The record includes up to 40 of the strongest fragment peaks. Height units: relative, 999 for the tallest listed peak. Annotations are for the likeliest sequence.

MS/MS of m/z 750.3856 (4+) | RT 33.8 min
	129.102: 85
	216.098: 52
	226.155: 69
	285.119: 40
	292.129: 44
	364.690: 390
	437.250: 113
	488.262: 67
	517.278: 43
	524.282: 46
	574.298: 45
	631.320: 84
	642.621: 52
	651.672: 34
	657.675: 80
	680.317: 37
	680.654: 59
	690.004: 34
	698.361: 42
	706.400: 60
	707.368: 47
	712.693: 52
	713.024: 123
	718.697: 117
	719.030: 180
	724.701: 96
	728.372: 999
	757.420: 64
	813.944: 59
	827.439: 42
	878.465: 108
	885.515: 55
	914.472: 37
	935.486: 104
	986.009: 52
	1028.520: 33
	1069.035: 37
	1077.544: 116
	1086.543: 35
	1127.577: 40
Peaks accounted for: 292.129 is y2; 517.278 is y4; 574.298 is y5; 631.320 is y6; 728.372 is y7; 364.690 is y7(2+); 827.439 is y8; 914.472 is y9; 1028.520 is y10; 757.420 is b7; 885.515 is b8; 706.400 is b13(2+); 813.944 is b15(2+); 878.465 is b16(2+); 935.486 is b17(2+); 986.009 is b18(2+); 657.675 is b18(3+); 1086.543 is b20(2+); 724.701 is b20(3+); 1077.544 is b20-18(2+); 1127.577 is b21-17(2+); 216.098 is int QS; 226.155 is int KP; 437.250 is int PGGPK; 524.282 is int PGGPKS
Shortlist:
1. KSVSNLQKPTQSISQENTNSVPGGPKSW (prob. 99%)
Modifications: none; Chemical formula: C128H208N38O45; Calculated mass: 2997.5156 Da; Mass error: -0.8 ppm; Matched intensity: 74%; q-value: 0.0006; Source protein: Protein PRRC2B (PRRC2B, Q5JSZ5); Residues: 117-144; Species: Homo sapiens; Measured neutral mass: 2997.513 Da

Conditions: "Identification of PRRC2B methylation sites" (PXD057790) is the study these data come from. Sampled organism(s): Homo sapiens. The digest was prepared with chymotrypsin. The instrument in this experiment was Q Exactive; ions were fragmented by HCD.